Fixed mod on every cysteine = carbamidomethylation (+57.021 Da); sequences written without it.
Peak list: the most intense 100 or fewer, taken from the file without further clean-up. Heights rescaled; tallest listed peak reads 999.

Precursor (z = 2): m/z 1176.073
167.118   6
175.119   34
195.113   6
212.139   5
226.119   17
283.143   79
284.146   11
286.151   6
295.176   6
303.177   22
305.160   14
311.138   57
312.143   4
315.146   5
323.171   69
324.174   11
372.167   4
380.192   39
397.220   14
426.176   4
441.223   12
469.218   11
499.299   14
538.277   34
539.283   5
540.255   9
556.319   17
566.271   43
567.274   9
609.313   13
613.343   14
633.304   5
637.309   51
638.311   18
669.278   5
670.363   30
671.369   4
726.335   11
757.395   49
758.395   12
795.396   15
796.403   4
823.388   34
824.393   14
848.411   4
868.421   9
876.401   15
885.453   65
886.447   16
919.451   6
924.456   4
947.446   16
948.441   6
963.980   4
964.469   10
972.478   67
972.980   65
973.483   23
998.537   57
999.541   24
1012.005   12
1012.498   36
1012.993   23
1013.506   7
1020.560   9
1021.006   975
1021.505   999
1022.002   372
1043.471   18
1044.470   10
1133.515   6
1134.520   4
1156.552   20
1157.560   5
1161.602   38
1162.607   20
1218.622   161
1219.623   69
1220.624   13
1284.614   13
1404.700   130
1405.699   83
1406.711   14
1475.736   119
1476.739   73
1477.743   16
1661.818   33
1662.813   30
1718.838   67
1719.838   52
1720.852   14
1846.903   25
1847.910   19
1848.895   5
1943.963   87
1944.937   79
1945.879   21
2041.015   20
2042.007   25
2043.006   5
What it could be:
  FYPPQGWAWGYIQSGGGPVQR (near certain, 99%)
Chemical formula: C112H151N29O28
Theoretical neutral mass: 2350.1283 Da
Bond coverage: 18 of 20
Taxon: Caulobacter vibrioides
Observed mass: 2350.131 Da
Order not fixed by the main ion series: F1-Y2, P18-V19
Identified fragments: 167.118 = int PP-CO | 175.119 = y1 | 195.113 = int PP | 226.119 = int PQ | 283.143 = a2 | 284.146 = a2 M+1 | 286.151 = y2-NH3 | 303.177 = y2 | 311.138 = b2 | 312.143 = b2 M+1 | 315.146 = int GWA | 323.171 = int PPQ | 324.174 = int PPQ M+1 | 372.167 = int QGW | 380.192 = a3 | 469.218 = int PQGW | 499.299 = y4 | 540.255 = int PQGWA | 556.319 = y5 | 566.271 = int PPQGW | 567.274 = int PPQGW M+1 | 613.343 = y6 | 633.304 = b5 | 637.309 = int PPQGWA | 638.311 = int PPQGWA M+1 | 670.363 = y7 | 671.369 = y7 M+1 | 726.335 = int PQGWAW | 757.395 = y8 | 758.395 = y8 M+1 | 848.411 = a7 | 868.421 = y9-NH3 | 876.401 = b7 | 885.453 = y9 | 919.451 = a8 | 947.446 = b8 | 972.478 = y18^2 | 972.980 = y18^2 M+1 | 973.483 = y18^2 M+2 | 998.537 = y10 | 999.541 = y10 M+1 | 1012.005 = y19-H2O^2 | 1012.498 = y19-NH3^2 | 1012.993 = y19-NH3^2 M+1 | 1021.006 = y19^2 | 1021.505 = y19^2 M+1 | 1022.002 = y19^2 M+2 | 1133.515 = b9 | 1134.520 = b9 M+1 | 1161.602 = y11 | 1162.607 = y11 M+1 | 1218.622 = y12 | 1219.623 = y12 M+1 | 1220.624 = y12 M+2 | 1404.700 = y13 | 1405.699 = y13 M+1 | 1406.711 = y13 M+2 | 1475.736 = y14 | 1476.739 = y14 M+1 | 1477.743 = y14 M+2 | 1661.818 = y15 | 1662.813 = y15 M+1 | 1718.838 = y16 | 1719.838 = y16 M+1 | 1720.852 = y16 M+2 | 1846.903 = y17 | 1847.910 = y17 M+1 | 1943.963 = y18 | 2041.015 = y19 | 2042.007 = y19 M+1 | 2043.006 = y19 M+2

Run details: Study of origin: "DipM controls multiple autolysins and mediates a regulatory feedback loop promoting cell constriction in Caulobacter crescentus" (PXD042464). Organism(s): Caulobacter vibrioides. Recorded for this sample: strain: NA1000 derivative; material: cells; extract: anti-FLAG co-immunoprecipitation after formaldehyde crosslinking. The peptides result from digestion with trypsin. Tandem mass spectra were obtained on Q Exactive Plus by means of HCD fragmentation.